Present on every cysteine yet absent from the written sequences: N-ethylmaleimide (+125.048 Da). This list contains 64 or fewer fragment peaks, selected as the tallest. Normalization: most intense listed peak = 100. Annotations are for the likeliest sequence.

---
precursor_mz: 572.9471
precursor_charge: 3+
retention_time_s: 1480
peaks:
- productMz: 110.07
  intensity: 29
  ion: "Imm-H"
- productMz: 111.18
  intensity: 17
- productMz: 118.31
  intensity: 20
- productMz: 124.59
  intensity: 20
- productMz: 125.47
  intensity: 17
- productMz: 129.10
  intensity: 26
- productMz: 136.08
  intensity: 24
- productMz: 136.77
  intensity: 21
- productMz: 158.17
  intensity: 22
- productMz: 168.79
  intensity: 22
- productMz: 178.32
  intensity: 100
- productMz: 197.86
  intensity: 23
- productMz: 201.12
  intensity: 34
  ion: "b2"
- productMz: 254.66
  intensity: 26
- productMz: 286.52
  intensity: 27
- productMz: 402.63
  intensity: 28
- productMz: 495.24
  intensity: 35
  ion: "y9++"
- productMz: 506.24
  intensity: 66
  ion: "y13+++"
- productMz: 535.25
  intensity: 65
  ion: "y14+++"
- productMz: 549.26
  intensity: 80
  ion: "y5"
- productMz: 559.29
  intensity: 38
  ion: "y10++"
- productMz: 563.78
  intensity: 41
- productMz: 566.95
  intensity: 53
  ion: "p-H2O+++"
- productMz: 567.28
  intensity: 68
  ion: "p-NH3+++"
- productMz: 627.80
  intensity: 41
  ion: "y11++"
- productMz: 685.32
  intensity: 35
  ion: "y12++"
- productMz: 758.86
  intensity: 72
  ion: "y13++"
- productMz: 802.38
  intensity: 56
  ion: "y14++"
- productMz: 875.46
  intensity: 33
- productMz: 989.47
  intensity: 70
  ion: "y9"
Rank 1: LSFDHKPTNQGETSR, probability 0.99
Modifications: none | Precursor mass error: -1.9 ppm | Matched intensity: 61% | Bond coverage: 7 of 14 | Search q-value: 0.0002 | Measured neutral mass: 1715.819 Da | Order not shown by the fragments: P7-Q10, G11-R15

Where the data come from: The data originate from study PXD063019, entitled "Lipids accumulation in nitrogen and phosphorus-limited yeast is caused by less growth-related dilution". The study's record names Yarrowia lipolytica and Rhodotorula toruloides. Conditions of this sample: strain: IFO0880; material: cells; method: label-free data-dependent acquisition, Orbitrap Fusion Lumos. Proteolytic enzyme: trypsin. Fragmentation type: HCD.